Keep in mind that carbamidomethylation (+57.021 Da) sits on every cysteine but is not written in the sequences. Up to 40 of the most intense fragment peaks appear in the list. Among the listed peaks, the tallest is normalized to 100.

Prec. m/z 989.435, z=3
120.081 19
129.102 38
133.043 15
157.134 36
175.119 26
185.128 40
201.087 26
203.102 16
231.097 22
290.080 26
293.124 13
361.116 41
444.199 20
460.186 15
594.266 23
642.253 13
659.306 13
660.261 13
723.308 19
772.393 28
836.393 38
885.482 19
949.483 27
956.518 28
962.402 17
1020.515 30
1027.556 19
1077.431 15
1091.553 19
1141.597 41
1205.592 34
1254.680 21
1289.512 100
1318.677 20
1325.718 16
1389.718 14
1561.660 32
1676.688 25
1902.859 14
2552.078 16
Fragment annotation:
mz,ion
175.119,y1
962.402,y8
1077.431,y9
1289.512,y11
1561.660,y14
1676.688,y15
1902.859,y17
2552.078,y22
185.128,b2
157.134,a2
120.081,immonium F
Leading candidate: IATEEDFEELIDSGKPDDEAEEEAER
Estimated confidence: 90%
Other candidates: none in contention
Formula: C123H188N30O55
Explained intensity: 34%
Cleavages seen: 9 of 25
Stretches of unproven order: I1-A2, T3-E4, E5-E9, S13-K15, P16-D17, E19-E25

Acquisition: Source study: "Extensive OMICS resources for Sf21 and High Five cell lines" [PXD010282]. The study covers Spodoptera frugiperda and Trichoplusia ni. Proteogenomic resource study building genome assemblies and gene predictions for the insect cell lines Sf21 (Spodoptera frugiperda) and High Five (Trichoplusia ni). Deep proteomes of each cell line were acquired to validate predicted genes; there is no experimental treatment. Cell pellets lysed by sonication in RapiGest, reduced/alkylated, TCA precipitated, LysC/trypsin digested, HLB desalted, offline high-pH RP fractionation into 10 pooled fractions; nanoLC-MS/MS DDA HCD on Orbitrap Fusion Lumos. Sample conditions: strain: Sf21; material: cells; extract: tryptic peptides, high pH reversed-phase prefractionated; method: MaxQuant Andromeda peak list, HCD FTMS. The digest was prepared with trypsin. Peaks come from MaxQuant's processed lists, in which most multiply charged fragments are given as 1+.